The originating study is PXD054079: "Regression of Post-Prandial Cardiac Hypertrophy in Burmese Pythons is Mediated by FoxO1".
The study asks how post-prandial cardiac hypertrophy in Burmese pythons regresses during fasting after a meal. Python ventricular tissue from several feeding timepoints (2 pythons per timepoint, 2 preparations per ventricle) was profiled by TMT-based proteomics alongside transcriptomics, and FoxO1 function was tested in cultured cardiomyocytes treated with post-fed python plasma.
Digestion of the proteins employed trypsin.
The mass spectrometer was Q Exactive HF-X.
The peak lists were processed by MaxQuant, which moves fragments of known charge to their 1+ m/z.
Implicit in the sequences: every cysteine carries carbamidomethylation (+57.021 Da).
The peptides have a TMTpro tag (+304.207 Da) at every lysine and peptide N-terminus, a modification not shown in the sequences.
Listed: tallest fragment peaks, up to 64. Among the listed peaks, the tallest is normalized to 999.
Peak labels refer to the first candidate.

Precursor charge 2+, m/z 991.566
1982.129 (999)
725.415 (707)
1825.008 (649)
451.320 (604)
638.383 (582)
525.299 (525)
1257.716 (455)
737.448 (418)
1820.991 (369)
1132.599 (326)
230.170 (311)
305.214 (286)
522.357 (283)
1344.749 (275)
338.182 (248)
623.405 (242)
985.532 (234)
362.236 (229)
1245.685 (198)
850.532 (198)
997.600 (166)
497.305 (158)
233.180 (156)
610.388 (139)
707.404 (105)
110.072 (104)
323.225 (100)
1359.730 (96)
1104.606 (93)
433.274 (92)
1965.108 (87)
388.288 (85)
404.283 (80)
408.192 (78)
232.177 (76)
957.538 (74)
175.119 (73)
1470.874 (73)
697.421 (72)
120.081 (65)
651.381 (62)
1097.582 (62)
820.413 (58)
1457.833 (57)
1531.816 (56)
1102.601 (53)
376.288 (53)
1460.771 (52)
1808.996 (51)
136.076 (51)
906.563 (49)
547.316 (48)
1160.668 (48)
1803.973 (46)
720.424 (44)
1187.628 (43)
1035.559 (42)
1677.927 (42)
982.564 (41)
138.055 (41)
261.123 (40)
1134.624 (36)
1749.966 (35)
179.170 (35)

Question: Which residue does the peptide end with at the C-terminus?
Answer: It is lysine (K).

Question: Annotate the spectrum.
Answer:
m/z 451.320: y1
m/z 522.357: y2
m/z 623.405: y3
m/z 737.448: y4
m/z 850.532: y5
m/z 997.600: y6
m/z 1160.668: y7
m/z 1257.716: y8
m/z 1344.749: y9
m/z 1457.833: y10
m/z 362.236: b1
m/z 525.299: b2
m/z 638.383: b3
m/z 725.415: b4
m/z 985.532: b6
m/z 1132.599: b7
m/z 1245.685: b8
m/z 1359.730: b9
m/z 1460.771: b10
m/z 1531.816: b11
m/z 720.424: y4-NH3
m/z 707.404: b4-H2O
m/z 497.305: a2
m/z 610.388: a3
m/z 697.421: a4
m/z 957.538: a6
m/z 1104.606: a7
m/z 982.564: p-H2O^2
m/z 1982.129: p
m/z 261.123: int PY
m/z 408.192: int PYF
m/z 120.081: immonium F
m/z 136.076: immonium Y
m/z 305.214: whole tag

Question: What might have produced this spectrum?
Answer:
1. GYISPYFINTAK (confidence 0.99)

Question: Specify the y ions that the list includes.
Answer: y1, y2, y3, y4, y5, y6, y7, y8, y9 and y10.

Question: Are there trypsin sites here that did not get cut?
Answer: None were missed.

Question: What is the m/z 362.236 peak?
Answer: Identity of m/z 362.236: b1 - the first residue (G), charge 1+.

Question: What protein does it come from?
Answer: 60 kDa heat shock protein, mitochondrial (HSPD1, A0A9F2RBB2), residues 222 to 233.